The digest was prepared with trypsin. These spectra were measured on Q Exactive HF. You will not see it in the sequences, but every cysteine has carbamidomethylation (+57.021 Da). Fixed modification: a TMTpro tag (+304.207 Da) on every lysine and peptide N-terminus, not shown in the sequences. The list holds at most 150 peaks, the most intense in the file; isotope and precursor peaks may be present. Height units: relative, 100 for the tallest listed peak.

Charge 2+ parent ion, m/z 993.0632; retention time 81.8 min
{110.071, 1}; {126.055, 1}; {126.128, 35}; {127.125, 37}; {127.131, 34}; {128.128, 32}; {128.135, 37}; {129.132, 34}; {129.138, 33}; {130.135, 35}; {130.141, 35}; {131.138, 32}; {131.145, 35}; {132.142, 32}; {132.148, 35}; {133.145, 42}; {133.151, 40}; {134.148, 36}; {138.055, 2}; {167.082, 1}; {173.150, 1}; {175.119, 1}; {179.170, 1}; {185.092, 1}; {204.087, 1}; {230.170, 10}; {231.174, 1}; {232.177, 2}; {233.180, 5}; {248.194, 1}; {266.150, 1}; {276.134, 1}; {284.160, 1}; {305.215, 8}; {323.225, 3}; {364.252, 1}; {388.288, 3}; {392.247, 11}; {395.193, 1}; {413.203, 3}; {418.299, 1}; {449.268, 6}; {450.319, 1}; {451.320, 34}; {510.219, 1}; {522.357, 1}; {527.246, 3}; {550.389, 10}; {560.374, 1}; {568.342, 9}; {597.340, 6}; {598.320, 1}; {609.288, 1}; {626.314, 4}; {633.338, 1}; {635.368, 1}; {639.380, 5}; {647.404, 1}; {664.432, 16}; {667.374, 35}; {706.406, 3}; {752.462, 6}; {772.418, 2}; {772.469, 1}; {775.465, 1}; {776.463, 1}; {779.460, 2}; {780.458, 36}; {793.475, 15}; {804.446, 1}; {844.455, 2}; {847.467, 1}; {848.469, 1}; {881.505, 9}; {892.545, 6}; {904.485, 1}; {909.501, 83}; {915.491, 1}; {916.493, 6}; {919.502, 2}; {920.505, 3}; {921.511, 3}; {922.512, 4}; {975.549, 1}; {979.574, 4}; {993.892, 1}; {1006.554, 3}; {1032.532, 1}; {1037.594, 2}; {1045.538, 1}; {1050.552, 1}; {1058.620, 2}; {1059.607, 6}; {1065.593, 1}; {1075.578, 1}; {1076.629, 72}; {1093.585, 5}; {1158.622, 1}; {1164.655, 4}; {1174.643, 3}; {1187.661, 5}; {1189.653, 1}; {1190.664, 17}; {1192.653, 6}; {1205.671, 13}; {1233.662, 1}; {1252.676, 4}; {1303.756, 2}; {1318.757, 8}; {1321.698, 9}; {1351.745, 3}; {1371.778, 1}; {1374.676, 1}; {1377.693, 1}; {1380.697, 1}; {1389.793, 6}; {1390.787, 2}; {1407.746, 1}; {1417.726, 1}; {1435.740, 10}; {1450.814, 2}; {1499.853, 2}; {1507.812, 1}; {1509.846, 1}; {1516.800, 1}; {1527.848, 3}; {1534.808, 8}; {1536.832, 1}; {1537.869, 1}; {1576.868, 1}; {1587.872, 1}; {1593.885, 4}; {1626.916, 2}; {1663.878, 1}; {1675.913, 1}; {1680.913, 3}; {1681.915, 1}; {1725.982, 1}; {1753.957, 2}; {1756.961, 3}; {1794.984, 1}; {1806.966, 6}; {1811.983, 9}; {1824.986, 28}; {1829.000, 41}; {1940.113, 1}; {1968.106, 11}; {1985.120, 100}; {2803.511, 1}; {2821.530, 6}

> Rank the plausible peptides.
SGFALEPSVENVK
Confidence in the match: 0.99

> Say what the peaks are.
  451.320 y1
  550.389 y2
  664.432 y3
  793.475 y4
  892.545 y5
  979.574 y6
  1076.629 y7
  1205.671 y8
  1318.757 y9
  1389.793 y10
  1593.885 y12
  392.247 b1
  449.268 b2
  667.374 b4
  780.458 b5
  909.501 b6
  1006.554 b7
  1093.585 b8
  1192.653 b9
  1321.698 b10
  1435.740 b11
  1534.808 b12
  647.404 y3-NH3
  775.465 y4-H2O
  1058.620 y7-H2O
  1059.607 y7-NH3
  1187.661 y8-H2O
  1371.778 y10-H2O
  1576.868 y12-NH3
  1075.578 b8-H2O
  1174.643 b9-H2O
  1417.726 b11-H2O
  1516.800 b12-H2O
  364.252 a1
  568.342 a3
  639.380 a4
  752.462 a5
  881.505 a6
  1065.593 a8
  1164.655 a9
  1407.746 a11
  1985.120 prec
  167.082 int PS-H2O
  185.092 int PS
  266.150 int PSV-H2O
  276.134 int GFA
  284.160 int PSV
  413.203 int EPSV
  527.246 int PSVEN
  626.314 int PSVENV
  305.215 tag ion
  126.128 tag reporter
  127.125 tag reporter
  127.131 tag reporter
  128.128 tag reporter
  128.135 tag reporter
  129.132 tag reporter
  129.138 tag reporter
  130.135 tag reporter
  130.141 tag reporter
  131.138 tag reporter
  131.145 tag reporter
  132.142 tag reporter
  132.148 tag reporter
  133.145 tag reporter
  133.151 tag reporter
  134.148 tag reporter
  1390.787 y10 M+1

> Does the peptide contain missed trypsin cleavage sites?
Zero missed sites.

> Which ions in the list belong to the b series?
b1, b2, b4, b5, b6, b7, b8, b9, b10, b11 and b12.

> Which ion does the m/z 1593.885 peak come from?
m/z 1593.885 represents y12, namely the last 12 residues (GFALEPSVENVK), charge 1+.